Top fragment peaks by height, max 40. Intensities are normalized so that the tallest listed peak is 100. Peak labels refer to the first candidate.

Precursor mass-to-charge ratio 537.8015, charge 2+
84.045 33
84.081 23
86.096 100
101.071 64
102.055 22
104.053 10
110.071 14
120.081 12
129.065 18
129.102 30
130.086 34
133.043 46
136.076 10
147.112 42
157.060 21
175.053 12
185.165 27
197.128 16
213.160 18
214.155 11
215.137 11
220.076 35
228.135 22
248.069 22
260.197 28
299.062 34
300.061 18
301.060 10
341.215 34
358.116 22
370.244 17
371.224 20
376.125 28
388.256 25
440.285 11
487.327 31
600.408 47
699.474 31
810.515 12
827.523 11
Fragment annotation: y(1) at 147.112, y(2) at 260.197, y(3) at 388.256, y(4) at 487.327, y(5) at 600.408, y(6) at 699.474, y(7) at 827.523, b(2) at 248.069, b(3) at 376.125, y(1)-H2O at 129.102, y(1)-NH3 at 130.086, y(3)-H2O at 370.244, y(3)-NH3 at 371.224, y(7)-NH3 at 810.515, b(3)-H2O at 358.116, a(1) at 133.043, a(2) at 220.076, int. VL-CO at 185.165, int. VL at 213.160, int. QV at 228.135, int. QVL at 341.215, int. QVLV at 440.285, imm. Q-NH3 at 84.045, imm. K-NH3 at 84.081, imm. L/I at 86.096, imm. Q at 101.071
Top candidate: C(+57.02)SQVLVQIK (99%)
Chemical formula: C46H83N13O14S | Calculated mass: 1073.5903 Da | Share of listed intensity explained: 79% | Source protein: Adenylyl cyclase-associated protein (SRV2, P17555) | Order taken from the database: C1-S2

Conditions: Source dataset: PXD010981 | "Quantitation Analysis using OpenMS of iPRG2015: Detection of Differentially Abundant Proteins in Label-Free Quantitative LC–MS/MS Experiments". Species of origin: Saccharomyces cerevisiae. Conditions of this sample: strain: S288c (ATCC 204508); material: tryptic digest of whole cells with spiked-in protein digests; spike-in mixture: sample 1. Protease used: trypsin. Spectra were acquired by HCD fragmentation; the instrument was Q Exactive.